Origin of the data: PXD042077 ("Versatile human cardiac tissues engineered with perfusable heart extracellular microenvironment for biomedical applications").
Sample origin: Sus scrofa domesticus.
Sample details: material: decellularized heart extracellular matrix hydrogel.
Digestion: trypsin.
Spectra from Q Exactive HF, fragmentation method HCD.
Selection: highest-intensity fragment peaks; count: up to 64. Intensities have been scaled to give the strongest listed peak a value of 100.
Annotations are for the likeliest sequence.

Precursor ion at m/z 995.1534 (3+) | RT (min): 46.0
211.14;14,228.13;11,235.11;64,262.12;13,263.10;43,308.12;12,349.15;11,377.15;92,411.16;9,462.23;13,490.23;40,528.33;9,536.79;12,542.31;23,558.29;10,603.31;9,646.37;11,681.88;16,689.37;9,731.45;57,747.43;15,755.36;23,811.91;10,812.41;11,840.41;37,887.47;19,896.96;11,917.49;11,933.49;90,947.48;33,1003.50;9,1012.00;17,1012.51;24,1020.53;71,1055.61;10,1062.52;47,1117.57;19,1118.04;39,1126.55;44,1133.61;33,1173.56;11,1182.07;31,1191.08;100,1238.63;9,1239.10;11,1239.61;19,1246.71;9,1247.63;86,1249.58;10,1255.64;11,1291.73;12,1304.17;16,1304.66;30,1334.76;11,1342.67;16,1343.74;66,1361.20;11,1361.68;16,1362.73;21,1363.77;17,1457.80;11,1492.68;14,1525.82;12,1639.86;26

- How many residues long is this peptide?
  It has 26 residues.

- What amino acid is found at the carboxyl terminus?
  R (arginine).

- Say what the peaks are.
  y6 731.45
y9++ +PED 536.79
y13++ 755.36
y14++ +I 811.91
y15++ +G 840.41
y16++ +L 896.96
y17++ +T 947.48
y18++ +E 1012.00
y19++ +T 1062.52
y20++ +Q 1126.55
y21++ +E 1191.08
y22++ +L 1247.63
y23++ +L 1304.17
b2 +DF 263.10
b3 +N 377.15
b4 +L 490.23
b5 +L 603.31
y13-NH3 1492.68
y18-NH3++ 1003.50
y20-NH3++ 1118.04
y21-H2O++ 1182.07
y22-NH3++ 1239.10
b10-H2O 1173.56
a2 235.11
a3 349.15
a4 462.23
int(NL) 228.13
int(FN) 262.12
y14++ 13C 812.41
y18++ 13C 1012.51
y23++ 13C 1304.66

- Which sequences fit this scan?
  {"DFNLLEQTETLGIGYGC[+57.0215]PEDSLISRR": 0.99}